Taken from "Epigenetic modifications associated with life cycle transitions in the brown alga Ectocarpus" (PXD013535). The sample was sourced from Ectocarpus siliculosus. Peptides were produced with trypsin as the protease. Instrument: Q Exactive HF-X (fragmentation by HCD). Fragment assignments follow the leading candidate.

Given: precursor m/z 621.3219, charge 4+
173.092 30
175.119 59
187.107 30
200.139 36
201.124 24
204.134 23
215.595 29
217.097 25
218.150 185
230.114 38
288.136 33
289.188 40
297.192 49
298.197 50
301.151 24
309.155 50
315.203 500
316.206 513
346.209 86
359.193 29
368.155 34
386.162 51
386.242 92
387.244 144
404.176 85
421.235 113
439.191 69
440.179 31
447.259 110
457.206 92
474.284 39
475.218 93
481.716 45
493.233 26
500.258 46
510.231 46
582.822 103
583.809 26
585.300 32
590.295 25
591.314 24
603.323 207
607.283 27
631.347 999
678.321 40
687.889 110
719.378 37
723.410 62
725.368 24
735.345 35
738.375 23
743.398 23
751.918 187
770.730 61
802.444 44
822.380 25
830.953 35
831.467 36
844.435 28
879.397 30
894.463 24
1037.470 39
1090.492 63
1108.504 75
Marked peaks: 175.119 is y1, 230.114 is internal TGA, 309.155 is b4, 421.235 is y11+++, 582.822 is y10++, 607.283 is b8, 631.347 is y11++, 678.321 is b9, 687.889 is y12++, 723.410 is y13++, 735.345 is b10, 751.918 is y14++, 802.444 is y15++, 822.380 is b11, 830.953 is y16++, 879.397 is b12, 894.463 is y18-NH3++, 1037.470 is b14, 1090.492 is b15-H2O, 1108.504 is b15
Peptide matches:
  GPPGPGSGAGSGTGALPGQGNHLLNRR [fairly high, 90%]
Modified residues: none; Formula: C103H168N38O34; Calculated monoisotopic mass: 2481.2585 Da; Explained intensity: 40%; Bonds covered: 12 of 26; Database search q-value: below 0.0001; Organism: Ectocarpus siliculosus; Stretches of unproven order: G1-G4, P5-G8, G18-R26